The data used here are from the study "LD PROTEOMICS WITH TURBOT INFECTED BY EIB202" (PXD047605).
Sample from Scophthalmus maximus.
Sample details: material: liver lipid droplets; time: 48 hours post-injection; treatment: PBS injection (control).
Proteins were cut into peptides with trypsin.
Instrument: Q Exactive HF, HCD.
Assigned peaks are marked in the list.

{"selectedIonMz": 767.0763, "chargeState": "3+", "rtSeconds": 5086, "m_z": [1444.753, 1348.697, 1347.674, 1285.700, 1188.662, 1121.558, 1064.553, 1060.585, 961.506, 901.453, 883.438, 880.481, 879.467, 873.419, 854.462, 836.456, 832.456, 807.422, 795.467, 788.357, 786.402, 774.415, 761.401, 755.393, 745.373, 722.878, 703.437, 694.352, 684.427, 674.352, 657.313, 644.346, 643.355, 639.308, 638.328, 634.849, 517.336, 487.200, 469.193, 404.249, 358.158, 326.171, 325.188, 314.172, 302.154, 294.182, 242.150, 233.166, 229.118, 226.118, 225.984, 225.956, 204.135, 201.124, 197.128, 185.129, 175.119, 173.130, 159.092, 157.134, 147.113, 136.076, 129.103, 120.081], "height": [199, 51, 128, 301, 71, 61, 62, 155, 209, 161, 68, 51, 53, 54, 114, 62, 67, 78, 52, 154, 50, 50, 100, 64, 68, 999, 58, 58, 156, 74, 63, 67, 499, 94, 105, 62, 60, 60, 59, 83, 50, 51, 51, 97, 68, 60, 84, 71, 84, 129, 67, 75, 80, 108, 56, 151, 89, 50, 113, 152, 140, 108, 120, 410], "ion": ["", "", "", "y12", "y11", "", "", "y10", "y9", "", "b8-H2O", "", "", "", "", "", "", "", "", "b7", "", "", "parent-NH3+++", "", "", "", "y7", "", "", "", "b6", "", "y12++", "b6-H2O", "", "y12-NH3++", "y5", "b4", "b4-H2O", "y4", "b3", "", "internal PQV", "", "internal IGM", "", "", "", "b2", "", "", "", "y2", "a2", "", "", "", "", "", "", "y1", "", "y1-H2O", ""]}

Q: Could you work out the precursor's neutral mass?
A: 2298.207 Da, the result of (m/z minus 1.00728) times 3.

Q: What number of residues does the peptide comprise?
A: 21 residues in total.

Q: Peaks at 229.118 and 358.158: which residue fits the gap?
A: The peaks are 129.040 apart, matching glutamate (E) with residue mass 129.043.

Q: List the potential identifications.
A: EVEEIGMLLPQVEESVLSIGK
Match confidence: near certain, 99%

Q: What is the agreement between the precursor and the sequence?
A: The deviation from the calculated m/z of 767.0749 is +1.8 ppm.

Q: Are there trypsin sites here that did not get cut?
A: None present.

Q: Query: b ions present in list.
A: b2, b3, b4, b6 and b7.